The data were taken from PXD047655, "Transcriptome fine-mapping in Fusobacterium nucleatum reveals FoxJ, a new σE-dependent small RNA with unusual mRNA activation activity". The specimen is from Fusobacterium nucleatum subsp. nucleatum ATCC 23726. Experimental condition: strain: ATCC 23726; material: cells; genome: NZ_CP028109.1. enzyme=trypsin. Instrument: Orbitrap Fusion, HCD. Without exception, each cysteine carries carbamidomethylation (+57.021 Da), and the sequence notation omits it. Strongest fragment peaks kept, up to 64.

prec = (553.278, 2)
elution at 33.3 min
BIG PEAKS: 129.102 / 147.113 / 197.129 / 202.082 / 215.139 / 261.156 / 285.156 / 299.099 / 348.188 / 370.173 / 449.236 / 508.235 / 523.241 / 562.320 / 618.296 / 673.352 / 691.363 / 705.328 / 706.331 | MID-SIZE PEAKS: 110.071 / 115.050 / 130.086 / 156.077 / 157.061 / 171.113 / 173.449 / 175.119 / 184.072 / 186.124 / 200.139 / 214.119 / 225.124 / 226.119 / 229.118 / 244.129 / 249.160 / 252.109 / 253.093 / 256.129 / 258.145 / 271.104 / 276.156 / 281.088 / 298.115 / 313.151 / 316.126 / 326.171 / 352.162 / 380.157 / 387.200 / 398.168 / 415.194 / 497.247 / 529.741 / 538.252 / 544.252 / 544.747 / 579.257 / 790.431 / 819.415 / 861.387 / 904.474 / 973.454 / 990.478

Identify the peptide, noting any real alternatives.
GGSNVELTSNK [firm]

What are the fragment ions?
115.050 b2, 129.102 y1-H2O, 130.086 y1-NH3, 147.113 y1, 184.072 b3-H2O, 186.124 int NV-CO, 197.129 int LT-H2O, 202.082 b3, 214.119 int NV, 215.139 int LT, 229.118 int VE, 244.129 y2-NH3, 261.156 y2, 298.115 b4-H2O, 299.099 b4-NH3, 316.126 b4, 348.188 y3, 387.200 a5, 398.168 b5-NH3, 415.194 b5, 449.236 y4, 562.320 y5, 673.352 y6-H2O, 691.363 y6, 790.431 y7, 904.474 y8

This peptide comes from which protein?
Outer membrane autotransporter barrel domain protein (HMPREF0397_2102, D5RFW7), residues 89 to 99.

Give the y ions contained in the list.
y1, y2, y3, y4, y5, y6, y7 and y8.

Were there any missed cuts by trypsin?
No.

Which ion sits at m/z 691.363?
mz=691.363; ion=y6; description=the last 6 residues (ELTSNK), charge 1+